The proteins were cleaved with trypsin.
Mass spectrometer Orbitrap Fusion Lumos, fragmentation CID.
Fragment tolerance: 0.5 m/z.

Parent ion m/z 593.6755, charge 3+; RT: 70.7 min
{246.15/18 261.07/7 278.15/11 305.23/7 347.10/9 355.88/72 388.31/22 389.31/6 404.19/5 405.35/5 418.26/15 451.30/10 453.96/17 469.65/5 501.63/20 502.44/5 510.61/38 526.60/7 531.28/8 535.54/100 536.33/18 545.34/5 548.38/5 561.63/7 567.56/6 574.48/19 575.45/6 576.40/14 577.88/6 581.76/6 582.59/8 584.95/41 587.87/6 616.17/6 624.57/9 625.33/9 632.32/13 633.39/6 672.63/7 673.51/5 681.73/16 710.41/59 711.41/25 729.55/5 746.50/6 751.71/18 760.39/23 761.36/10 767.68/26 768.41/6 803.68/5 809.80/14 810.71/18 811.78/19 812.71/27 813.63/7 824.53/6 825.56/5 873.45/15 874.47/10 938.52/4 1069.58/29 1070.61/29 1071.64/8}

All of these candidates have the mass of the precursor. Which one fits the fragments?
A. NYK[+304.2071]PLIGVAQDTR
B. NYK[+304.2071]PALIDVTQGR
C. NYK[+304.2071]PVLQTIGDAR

(C)

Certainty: firm
What each peak is: 535.54 y10(2+), 355.88 b3(2+), 710.41 b3, 510.61 b6(2+), 1069.58 y10, 767.68 b11(2+), 711.41 b3 13C, 760.39 y7, 501.63 y11(3+) or b6-18(2+), 574.48 b7(2+), 246.15 y2, 751.71 y11(2+), 453.96 b5(2+), 681.73 b9(2+), 418.26 y4, 873.45 y8, 632.32 y6, 278.15 b2, 761.36 y7 13C, 874.47 y8 13C, 625.33 b8(2+), 531.28 y5, 261.07 b2-17, 633.39 y6 13C, 404.19 b4(2+)